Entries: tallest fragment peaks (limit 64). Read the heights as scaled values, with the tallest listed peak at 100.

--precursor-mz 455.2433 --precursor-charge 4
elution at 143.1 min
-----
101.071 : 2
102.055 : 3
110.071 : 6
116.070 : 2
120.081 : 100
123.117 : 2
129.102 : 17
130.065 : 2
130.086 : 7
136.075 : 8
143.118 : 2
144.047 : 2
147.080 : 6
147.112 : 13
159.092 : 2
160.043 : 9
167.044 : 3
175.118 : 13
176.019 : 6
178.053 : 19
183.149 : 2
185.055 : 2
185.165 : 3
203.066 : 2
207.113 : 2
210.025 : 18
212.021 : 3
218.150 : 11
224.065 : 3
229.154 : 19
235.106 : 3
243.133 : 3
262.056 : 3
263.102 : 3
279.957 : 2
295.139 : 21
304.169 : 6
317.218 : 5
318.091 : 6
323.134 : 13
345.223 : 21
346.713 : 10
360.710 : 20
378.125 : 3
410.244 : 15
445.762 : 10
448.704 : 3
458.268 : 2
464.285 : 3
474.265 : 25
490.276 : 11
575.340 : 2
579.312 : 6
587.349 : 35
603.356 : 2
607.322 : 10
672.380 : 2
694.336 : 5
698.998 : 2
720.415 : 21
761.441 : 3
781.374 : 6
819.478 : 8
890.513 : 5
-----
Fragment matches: {"immonium F": 120.081, "b6": 720.415, "b6++": 360.710, "y1-H2O": 129.102, "b7++": 410.244, "y1": 147.112, "y2": 218.150, "b5": 607.322, "b8++": 445.762, "b7": 819.478, "y1-NH3": 130.086, "y7": 781.374, "int SDD": 318.091, "y5": 579.312, "immonium H": 110.071, "b5++": 304.169, "b8": 890.513, "y3": 317.218, "y6": 694.336, "int FS": 235.106, "y4": 464.285, "int IE": 243.133, "int DF": 263.102, "immonium E": 102.055, "int SD-H2O": 185.055, "int FS-CO": 207.113, "int SD": 203.066}
Interpretation: HRIEAIVAFSDDFVAK
Conf.: high, 99%
Formula: C83H128N22O24 | Precursor error: -1.7 ppm | Backbone bonds with an ion: 11 of 15 | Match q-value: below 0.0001 | Neutral mass: 1816.944 Da | Order not fixed by the main ion series: H1-A5

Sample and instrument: Organisms in this study: Homo sapiens and Mus musculus. Sample conditions: material: heart; time: adult (90 days); extract: mitochondria-enriched protein extract. Proteolytic enzyme: trypsin. Acquisition was done on Q Exactive.